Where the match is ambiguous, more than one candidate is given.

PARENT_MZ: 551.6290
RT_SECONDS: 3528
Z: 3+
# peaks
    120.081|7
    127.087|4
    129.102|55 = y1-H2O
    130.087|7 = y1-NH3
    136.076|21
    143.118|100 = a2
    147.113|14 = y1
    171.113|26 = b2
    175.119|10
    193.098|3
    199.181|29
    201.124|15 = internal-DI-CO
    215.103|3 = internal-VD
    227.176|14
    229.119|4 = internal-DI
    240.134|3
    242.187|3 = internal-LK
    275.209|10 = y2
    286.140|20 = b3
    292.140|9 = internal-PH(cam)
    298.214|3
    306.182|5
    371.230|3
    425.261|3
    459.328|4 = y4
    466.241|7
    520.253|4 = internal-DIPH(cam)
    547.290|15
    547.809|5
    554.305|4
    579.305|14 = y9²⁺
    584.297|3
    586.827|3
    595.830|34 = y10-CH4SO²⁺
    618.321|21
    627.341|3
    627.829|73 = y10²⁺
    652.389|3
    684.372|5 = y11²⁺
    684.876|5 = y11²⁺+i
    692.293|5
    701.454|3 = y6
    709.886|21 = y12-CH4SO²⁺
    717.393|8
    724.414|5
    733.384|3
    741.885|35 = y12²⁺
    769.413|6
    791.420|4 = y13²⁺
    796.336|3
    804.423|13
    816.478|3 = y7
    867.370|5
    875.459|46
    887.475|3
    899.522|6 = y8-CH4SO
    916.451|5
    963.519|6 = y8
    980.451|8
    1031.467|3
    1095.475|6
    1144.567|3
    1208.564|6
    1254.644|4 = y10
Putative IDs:
#1 AVDIPH(cam)M(ox)DIEALKK 90%
PTMs: carbamidomethylation on H6 and oxidation on M7
Calculated monoisotopic mass: 1651.8603 Da
Intensity explained: 62%
Cleavages seen: 11 of 13
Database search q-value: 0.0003
Species: Homo sapiens
Order not shown by the fragments: I9-E10, A11-L12

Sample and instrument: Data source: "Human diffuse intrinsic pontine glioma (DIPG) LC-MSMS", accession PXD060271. The sample was prepared from Homo sapiens. Sample details: material: cells; extract: anti-Flag immunoprecipitation. Proteolytic enzyme: trypsin. Acquired on Q Exactive HF with HCD.